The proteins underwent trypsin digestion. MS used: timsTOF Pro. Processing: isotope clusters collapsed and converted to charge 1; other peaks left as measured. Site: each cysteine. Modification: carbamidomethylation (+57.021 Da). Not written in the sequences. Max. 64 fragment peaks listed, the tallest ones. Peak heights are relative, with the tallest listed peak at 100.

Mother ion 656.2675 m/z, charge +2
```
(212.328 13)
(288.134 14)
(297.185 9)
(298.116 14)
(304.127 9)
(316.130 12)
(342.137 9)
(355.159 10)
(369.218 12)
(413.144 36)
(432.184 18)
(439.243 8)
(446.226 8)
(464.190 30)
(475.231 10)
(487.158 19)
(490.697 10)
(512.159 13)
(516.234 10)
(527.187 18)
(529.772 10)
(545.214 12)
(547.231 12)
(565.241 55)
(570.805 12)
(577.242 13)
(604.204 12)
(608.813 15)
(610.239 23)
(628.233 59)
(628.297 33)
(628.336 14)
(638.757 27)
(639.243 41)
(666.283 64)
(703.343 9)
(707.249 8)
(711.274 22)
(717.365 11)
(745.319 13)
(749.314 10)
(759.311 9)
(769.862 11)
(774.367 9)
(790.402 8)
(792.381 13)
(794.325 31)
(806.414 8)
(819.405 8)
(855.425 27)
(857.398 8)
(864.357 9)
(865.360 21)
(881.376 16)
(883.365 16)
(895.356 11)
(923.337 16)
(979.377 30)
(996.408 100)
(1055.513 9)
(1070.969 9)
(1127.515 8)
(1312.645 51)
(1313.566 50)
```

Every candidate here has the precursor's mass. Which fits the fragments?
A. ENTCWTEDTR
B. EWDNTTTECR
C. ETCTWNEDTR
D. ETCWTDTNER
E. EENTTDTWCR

Answer: B
How many b and y ions match? 0 for A, 6 for B, 0 for C, 0 for D and 0 for E.

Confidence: 99%
Matched peaks:
y8: 996.408
y5: 666.283
b5-H2O: 628.233
y4: 565.241
b3-H2O: 413.144
y3: 464.190
y8-NH3: 979.377
b4-H2O: 527.187
y7-H2O++: 432.184
y7: 881.376
b2-H2O: 298.116
a2: 288.134
b2: 316.130
y4-H2O: 547.231
y6-H2O: 749.314
y7-NH3: 864.357